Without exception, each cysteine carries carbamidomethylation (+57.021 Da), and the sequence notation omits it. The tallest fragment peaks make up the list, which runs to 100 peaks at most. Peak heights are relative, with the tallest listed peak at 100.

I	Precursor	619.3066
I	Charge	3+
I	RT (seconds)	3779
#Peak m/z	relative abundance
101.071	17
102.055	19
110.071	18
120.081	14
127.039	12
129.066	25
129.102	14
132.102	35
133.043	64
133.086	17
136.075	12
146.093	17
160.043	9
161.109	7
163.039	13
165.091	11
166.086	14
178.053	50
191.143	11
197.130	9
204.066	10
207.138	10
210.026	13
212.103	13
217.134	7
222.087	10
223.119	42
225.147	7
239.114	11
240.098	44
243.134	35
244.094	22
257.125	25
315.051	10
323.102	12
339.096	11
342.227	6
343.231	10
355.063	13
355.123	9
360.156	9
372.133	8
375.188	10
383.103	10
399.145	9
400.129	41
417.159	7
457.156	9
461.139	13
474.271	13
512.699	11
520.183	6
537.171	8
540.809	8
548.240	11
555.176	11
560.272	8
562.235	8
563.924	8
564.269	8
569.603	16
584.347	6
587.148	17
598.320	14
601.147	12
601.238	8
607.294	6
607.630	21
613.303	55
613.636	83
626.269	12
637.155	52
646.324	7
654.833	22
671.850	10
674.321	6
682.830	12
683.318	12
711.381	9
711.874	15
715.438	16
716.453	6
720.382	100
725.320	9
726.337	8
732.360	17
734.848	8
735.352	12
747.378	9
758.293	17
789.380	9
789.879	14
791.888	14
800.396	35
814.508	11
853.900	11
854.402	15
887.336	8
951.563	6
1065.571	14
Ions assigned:
y1 +L	132.102
y3 +NE	375.188
y6 +KLV	715.438
y7 +V	814.508
y8 +H	951.563
y9^2 +E	540.809
y10^2 +D	598.320
y11^2 +F	671.850
y12^2 +P	720.382
y13^2 +C	800.396
b2 +QQ	257.125
b3 +C	417.159
y2-18	243.134
y12-18^2	711.381
y12-17^2	711.874
y13-17^2	791.888
b2-18	239.114
b2-17	240.098
b3-18	399.145
b3-17	400.129
b6-18	758.293
b7-18	887.336
b8-18^2	512.699
b9-18^2	562.235
b11-18^2	682.830
b11-17^2	683.318
b12-18^2	732.360
b13-18^2	789.380
b13-17^2	789.879
b14-18^2	853.900
b14-17^2	854.402
a1	101.071
p-18^3	613.303
p-17^3	613.636
int(NE)	244.094
int(PFD)	360.156
int(CPFD)	520.183
E immonium	102.055
H immonium	110.071
F immonium	120.081
C(cam) immonium	133.043
Candidate: QQCPFDEHVKLVNEL - secure, 99%
Mods: only the fixed ones | Precursor error: +2.4 ppm | Intensity explained: 54% | Backbone bonds with an ion: 10 of 14 | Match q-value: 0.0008 | From protein: Albumin (ALB, P02769) | Taxon: Bos taurus | Measured neutral mass: 1854.898 Da

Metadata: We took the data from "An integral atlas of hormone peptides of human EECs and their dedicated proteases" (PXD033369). Sample: Homo sapiens. Experimental condition: genotype: CPE knockout. Enzyme field: none; sample not digested. Data acquired on Orbitrap Exploris 480.